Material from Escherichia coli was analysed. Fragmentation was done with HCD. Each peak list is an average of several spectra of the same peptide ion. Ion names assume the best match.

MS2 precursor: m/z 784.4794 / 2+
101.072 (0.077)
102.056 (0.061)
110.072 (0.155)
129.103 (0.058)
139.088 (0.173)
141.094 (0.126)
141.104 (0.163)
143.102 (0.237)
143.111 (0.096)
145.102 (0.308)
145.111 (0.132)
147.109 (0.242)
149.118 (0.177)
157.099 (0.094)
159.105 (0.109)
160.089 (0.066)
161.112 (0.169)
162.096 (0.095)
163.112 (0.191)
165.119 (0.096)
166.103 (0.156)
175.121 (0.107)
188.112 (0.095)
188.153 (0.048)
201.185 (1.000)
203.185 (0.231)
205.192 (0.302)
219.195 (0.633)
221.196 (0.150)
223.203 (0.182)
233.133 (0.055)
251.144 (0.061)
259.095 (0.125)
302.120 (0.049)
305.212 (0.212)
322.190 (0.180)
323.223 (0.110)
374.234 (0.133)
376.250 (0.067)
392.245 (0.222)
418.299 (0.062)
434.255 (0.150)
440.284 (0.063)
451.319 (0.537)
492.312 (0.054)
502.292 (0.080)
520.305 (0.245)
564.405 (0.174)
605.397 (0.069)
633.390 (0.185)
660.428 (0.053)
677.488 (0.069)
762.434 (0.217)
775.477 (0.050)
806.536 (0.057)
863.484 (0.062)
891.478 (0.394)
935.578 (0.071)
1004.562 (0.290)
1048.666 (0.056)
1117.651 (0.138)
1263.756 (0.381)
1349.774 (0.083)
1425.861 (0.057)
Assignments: 451.319 (y1), 564.405 (y2), 677.488 (y3), 806.536 (y4), 935.578 (y5), 1048.666 (y6), 392.245 (b1), 520.305 (b2), 633.390 (b3), 762.434 (b4), 891.478 (b5), 1004.562 (b6), 1117.651 (b7), 502.292 (b2-H2O), 492.312 (a2), 605.397 (a3), 863.484 (a5), 775.477 (p-H2O(2+)), 101.072 (Q immonium), 102.056 (E immonium), 305.212 (whole tag)
Match: (+304.21)-SQLEEIIK(+304.21), 0.99
Modifications: an iTRAQ 8-plex tag on the N-terminus and an iTRAQ 8-plex tag on K8
Calculated monoisotopic mass: 1566.9442 Da
Share of listed intensity explained: 31%
Bonds covered: 7 of 7
Species: Escherichia coli